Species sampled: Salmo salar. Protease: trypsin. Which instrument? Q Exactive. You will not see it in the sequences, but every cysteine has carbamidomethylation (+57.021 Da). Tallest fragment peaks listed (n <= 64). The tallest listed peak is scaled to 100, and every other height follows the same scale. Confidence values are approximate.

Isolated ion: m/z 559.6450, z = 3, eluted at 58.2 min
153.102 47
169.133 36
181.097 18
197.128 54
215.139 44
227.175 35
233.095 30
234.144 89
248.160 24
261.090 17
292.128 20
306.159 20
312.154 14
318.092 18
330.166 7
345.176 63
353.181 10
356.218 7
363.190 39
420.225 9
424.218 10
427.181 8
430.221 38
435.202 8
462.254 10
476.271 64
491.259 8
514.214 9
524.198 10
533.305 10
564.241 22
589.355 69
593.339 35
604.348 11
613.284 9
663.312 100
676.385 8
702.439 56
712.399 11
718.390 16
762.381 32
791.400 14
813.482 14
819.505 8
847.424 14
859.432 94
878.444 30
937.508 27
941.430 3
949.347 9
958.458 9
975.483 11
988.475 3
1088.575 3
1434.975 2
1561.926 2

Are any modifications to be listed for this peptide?
Nope.

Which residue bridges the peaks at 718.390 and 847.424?
They sit 129.034 apart, and that matches glutamate (E) (residue mass 129.043).

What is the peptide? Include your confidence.
LKAGYANEQLLIESK, 99%

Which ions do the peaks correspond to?
234.144 [y2], 589.355 [y5], 476.271 [y4], 345.176 [y3-H2O], 702.439 [y6], 363.190 [y3], 292.128 [internal-AGY], 718.390 [b7], 312.154 [internal-IES-H2O], 813.482 [y7-NH3], 847.424 [b8], 604.348 [b6], 975.483 [b9], 533.305 [b5], 424.218 [b8²⁺], 958.458 [b9-NH3], 420.225 [internal-KAGY], 330.166 [internal-IES], 356.218 [internal-LIE], 1088.575 [b10]

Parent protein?
Apolipoprotein B-100 (LOC106571178, A0A1S3M854), residues 1512 to 1526.